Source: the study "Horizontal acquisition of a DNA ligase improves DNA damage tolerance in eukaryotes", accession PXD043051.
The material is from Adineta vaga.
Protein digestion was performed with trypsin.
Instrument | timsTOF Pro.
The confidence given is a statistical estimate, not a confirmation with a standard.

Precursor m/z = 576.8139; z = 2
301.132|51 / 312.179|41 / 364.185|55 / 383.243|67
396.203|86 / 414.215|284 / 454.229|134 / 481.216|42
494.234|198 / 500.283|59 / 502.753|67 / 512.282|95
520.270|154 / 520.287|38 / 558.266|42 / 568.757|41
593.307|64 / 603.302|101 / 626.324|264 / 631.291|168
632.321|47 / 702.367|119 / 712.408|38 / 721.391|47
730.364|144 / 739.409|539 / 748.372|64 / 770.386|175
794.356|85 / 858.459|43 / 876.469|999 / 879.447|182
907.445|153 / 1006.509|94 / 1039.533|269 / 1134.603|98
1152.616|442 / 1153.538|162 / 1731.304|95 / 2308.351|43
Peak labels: internal YH 301.13 | y3 383.24 | b3-H2O 396.20 | b3 414.22 | b7²⁺ 454.23 | internal HLNE 494.23 | y4 512.28 | y8²⁺ 520.27 | y5 626.32 | y6-H2O 721.39 | y6 739.41 | b6 770.39 | y7-H2O 858.46 | y7 876.47 | a7 879.45 | b7 907.45 | b8 1006.51 | y8 1039.53 | precursor 1152.62
Interpretation: LYHLNEHVK, probability 0.99
Mods: none; Chemical formula: C53H81N15O14; Mass error: +3.9 ppm; Intensity explained: 73%; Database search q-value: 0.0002; Order taken from the database: none